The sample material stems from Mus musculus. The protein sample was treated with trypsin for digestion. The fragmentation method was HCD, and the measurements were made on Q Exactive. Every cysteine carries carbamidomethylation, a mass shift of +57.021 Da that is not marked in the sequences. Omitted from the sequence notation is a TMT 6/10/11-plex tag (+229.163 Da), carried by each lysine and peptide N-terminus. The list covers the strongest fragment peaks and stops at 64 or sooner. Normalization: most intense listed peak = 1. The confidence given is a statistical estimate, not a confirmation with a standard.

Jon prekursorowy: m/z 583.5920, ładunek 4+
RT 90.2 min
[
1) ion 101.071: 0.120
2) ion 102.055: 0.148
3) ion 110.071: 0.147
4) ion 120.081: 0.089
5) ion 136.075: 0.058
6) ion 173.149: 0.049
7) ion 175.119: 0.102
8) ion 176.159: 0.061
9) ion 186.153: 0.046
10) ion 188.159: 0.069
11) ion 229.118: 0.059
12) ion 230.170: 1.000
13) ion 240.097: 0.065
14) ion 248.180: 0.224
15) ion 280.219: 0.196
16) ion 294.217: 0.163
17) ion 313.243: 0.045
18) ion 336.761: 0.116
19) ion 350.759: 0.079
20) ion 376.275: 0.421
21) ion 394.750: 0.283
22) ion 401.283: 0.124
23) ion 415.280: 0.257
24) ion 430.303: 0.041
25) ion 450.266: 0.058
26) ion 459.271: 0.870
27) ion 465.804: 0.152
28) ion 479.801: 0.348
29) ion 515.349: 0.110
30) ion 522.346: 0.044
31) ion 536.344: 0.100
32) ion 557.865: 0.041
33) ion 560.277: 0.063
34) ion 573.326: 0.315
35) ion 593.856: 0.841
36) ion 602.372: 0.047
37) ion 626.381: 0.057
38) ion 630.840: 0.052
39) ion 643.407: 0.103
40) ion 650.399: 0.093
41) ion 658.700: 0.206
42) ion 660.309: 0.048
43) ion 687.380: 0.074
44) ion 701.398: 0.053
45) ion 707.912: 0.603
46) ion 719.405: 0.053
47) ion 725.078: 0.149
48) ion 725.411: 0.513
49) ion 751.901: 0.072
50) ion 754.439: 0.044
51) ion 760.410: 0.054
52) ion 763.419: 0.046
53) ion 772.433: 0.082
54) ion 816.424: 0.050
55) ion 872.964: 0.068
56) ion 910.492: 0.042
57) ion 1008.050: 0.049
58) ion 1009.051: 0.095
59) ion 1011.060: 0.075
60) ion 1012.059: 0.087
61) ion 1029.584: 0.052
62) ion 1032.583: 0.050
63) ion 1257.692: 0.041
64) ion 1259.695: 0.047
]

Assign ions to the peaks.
{"230.170": "tag ion", "459.271": "y5^2+", "593.856": "b6^2+", "707.912": "b8^2+", "376.275": "y1", "479.801": "b4^2+", "573.326": "y7^2+", "394.750": "y4^2+", "415.280": "b3^2+", "294.217": "b1^2+", "102.055": "imm E", "101.071": "imm Q", "515.349": "y2-NH3", "643.407": "y3-NH3", "536.344": "b5^2+", "650.399": "b7^2+", "772.433": "b9^2+", "350.759": "b2^2+", "687.380": "y9^2+", "751.901": "y10^2+", "872.964": "y12^2+", "229.118": "internal LD", "450.266": "y5-H2O^2+", "630.840": "y8^2+", "816.424": "y11^2+"}

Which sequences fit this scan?
KLEELDLDEQQRK - secure, 99%

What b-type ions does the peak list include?
b1, b2, b3, b4, b5, b6, b7, b8 and b9.

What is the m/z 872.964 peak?
m/z 872.964 is y12^2+: the last 12 residues (LEELDLDEQQRK), charge 2+.